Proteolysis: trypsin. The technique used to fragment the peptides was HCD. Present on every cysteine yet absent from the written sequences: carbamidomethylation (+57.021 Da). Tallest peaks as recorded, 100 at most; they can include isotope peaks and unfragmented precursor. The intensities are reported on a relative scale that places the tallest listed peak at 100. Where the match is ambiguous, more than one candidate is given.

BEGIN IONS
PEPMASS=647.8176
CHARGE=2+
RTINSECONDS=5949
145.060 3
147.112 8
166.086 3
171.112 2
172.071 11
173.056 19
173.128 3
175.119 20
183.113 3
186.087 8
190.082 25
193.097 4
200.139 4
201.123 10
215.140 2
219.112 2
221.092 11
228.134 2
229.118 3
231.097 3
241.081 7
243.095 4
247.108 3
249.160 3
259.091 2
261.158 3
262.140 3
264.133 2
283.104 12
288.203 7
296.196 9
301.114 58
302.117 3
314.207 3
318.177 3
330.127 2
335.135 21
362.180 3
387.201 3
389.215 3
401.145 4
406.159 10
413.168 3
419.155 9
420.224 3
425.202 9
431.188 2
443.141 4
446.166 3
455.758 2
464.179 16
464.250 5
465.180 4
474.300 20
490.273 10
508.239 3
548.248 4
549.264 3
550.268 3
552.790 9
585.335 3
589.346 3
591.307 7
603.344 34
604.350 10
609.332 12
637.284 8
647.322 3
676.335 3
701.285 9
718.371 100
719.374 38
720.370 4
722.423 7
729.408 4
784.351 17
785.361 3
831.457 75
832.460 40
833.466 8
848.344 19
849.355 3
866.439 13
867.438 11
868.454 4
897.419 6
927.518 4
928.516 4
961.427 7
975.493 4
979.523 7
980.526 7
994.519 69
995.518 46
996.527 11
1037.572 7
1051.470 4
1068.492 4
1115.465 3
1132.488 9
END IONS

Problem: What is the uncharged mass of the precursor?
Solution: Subtract 1.00728 from the m/z and multiply the result by 2: 1293.621 Da.

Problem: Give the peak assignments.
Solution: y6 718.371; y7 831.457; y8 994.519; b3 301.114; y8 13C 995.518; y7 13C 832.460; y6 13C 719.374; y5 603.344; y4 474.300; y1 175.119; b2 173.056; b4 464.179; b3-H2O 283.104; y8 13C2 996.527; int(ID-CO) 201.123; y5 13C 604.350; y9-H2O++ 552.790; int(GQ) 186.087; y7 13C2 833.466; y2 288.203; b4 13C 465.180; a2 145.060; b4-H2O 446.166; b3 13C 302.117; y5-H2O 585.335; int(ID) 229.118

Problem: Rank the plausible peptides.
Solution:
- DGQYIDESVLR - confident, 99%
Likely co-fragmented peptide: YGNLFEM(+15.99)YDK, 2+, precursor 648.28. Ions: y1 147.112; b2 221.092; y2 262.140; b3 335.135; y3 425.202; y5 701.285; y6 848.344; y7 961.427